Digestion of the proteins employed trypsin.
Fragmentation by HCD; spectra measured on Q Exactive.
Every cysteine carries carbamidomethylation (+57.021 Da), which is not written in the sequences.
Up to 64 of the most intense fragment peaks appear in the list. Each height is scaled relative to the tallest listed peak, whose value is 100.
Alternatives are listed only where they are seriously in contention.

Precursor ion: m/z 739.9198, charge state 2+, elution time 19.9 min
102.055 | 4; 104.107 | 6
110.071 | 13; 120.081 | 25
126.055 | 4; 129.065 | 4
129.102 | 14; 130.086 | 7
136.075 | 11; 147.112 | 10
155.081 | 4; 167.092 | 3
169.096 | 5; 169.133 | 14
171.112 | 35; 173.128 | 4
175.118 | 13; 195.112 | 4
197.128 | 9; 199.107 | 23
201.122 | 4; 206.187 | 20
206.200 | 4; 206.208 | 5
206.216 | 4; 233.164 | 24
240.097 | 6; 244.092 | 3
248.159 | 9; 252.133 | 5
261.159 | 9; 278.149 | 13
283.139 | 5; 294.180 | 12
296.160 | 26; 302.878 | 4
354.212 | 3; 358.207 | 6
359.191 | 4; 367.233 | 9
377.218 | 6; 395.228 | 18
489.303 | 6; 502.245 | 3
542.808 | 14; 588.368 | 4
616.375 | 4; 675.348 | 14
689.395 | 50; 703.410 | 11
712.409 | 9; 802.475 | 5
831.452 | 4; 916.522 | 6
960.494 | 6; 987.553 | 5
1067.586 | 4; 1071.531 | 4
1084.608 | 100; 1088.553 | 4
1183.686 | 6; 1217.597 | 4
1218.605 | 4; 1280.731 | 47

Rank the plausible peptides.
TPPVPANVSGATVLR
Certainty: 99%

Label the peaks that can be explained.
- y(11), 1084.608
- y(14)++, 689.395
- y(13), 1280.731
- a(2), 171.112
- b(3), 296.160
- b(2), 199.107
- b(4), 395.228
- internal PV-CO, 169.133
- y(11)++, 542.808
- y(1), 175.118
- b(3)-H2O, 278.149
- internal PPV, 294.180
- y(7), 703.410
- internal PV, 197.128
- a(4), 367.233
- y(12), 1183.686
- y(9), 916.522
- b(4)-H2O, 377.218
- y(10), 987.553
- internal PAN, 283.139
- y(8), 802.475
- internal PA, 169.096
- internal TV-CO, 173.128
- internal TV, 201.122
- y(6), 616.375
- internal PP, 195.112
- y(11)-NH3, 1067.586
- internal GA, 129.065

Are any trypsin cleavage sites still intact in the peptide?
Zero.

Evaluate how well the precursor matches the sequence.
Theoretical m/z = 739.9199, thus error = -0.2 ppm.

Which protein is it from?
Muscular LMNA-interacting protein (Mlip, Q5FW52), residues 225 to 239.

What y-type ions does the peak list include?
y1, y6, y7, y8, y9, y10, y11, y12, y13 and y14.